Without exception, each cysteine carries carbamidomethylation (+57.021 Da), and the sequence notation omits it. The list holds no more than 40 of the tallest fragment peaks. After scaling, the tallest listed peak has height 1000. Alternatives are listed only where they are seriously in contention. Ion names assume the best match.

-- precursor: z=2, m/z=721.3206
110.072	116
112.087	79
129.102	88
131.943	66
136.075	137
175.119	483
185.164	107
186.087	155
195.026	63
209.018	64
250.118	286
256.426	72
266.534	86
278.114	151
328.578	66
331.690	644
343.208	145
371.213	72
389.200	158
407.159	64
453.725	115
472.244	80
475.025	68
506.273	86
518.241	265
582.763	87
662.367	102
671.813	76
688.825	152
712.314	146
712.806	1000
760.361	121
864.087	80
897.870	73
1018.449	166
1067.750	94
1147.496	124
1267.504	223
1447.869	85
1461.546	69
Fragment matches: y1+ +R = 175.12 | y3+ +PA = 343.21 | y4+ +Y = 506.27 | y5+ +R = 662.37 | y5++ = 331.69 | y6++ +D = 389.20 | y7++ +E = 453.73 | y8++ +E = 518.24 | y9++ +E = 582.76 | b2+ +NY = 278.11 | b3+ +E = 407.16 | b10+ = 1267.50 | y6-NH3+ = 760.36 | y8-NH3+ = 1018.45 | y9-NH3+ = 1147.50 | a2+ = 250.12 | parent-H2O++ = 712.31 | parent-NH3++ = 712.81 | imm. R-NH3 = 112.09 | imm. Y = 136.08
Assignment: NYEEEDRYPAR
Reliability: 0.99
PTMs: none
Molecular formula: C61H88N18O23
Calculated monoisotopic mass: 1440.6270 Da
Intensity explained: 73%
Neutral mass: 1440.627 Da
Residues whose order the peaks leave open: N1-Y2, P9-A10

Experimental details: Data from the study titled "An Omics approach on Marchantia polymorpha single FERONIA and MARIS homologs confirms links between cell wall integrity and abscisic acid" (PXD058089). The sample was prepared from Marchantia polymorpha. Experimental condition: run type: fraction series; material: thallus with rhizoids; pooled conditions: Tak-1, Tak-2, Mpfer-1, Mpmri-1; extract: strong cation exchange fractionation; fraction: SCX fraction 7. Protease used: trypsin. How were the spectra acquired? On Q Exactive Plus, using HCD.